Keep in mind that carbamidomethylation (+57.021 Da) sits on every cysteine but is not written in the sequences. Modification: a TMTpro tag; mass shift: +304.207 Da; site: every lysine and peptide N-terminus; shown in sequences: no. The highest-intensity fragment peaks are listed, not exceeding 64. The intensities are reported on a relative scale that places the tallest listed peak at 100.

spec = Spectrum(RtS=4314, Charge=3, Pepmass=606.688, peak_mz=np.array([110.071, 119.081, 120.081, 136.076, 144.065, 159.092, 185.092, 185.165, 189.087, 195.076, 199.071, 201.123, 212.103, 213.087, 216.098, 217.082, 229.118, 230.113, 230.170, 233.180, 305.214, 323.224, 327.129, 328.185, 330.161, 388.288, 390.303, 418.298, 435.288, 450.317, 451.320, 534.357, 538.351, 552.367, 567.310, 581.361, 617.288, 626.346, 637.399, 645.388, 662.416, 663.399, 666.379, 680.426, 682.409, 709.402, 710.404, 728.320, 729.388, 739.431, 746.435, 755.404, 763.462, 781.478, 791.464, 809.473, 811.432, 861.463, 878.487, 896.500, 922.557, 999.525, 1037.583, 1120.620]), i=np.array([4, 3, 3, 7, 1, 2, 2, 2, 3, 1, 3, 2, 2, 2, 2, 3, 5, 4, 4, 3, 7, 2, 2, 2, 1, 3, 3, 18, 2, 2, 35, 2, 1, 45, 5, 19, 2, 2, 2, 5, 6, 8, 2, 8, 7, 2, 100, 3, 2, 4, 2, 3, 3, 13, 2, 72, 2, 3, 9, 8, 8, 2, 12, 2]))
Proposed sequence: LYEVIDTQTK - 0.99
Molecular formula: C70[13C]14H138N14[15N]4O25
Calculated monoisotopic mass: 1817.0432 Da
Backbone bonds with an ion: 9 of 9
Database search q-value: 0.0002
Species: Rattus norvegicus
Neutral mass: 1817.042 Da
Fragment annotation: 136.076 [Imm-Y], 189.087 [int(DT-CO)], 199.071 [int(DT-H2O)], 201.123 [int(EV-CO)], 212.103 [int(TQ-H2O)], 217.082 [int(DT)], 229.118 [int(EV)], 230.113 [int(TQ)], 305.214 [whole tag], 328.185 [int(VID)], 390.303 [a1], 418.298 [b1], 451.320 [y1], 534.357 [y2-H2O], 552.367 [y2], 581.361 [b2], 662.416 [y3-H2O], 663.399 [y3-NH3], 680.426 [y3], 682.409 [a3], 710.404 [b3], 763.462 [y4-H2O], 781.478 [y4], 791.464 [b4-H2O], 809.473 [b4], 878.487 [y5-H2O], 896.500 [y5], 922.557 [b5], 1037.583 [b6], 1120.620 [b7-H2O]

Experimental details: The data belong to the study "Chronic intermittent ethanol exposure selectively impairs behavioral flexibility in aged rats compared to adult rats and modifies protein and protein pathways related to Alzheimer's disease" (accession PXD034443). The sample is from Rattus norvegicus. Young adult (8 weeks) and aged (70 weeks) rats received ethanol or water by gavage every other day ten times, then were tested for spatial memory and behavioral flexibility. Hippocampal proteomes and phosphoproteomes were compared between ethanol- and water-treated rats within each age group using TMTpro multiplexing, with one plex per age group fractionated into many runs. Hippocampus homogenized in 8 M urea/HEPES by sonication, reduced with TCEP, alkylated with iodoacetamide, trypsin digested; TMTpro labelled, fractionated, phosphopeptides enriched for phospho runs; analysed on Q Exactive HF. Experimental condition: material: hippocampus; time: aged (70 weeks old at start); tmt mix: ethanol gavage and water gavage rats; fraction: 17. Protease used: trypsin. The spectra were recorded on Q Exactive HF.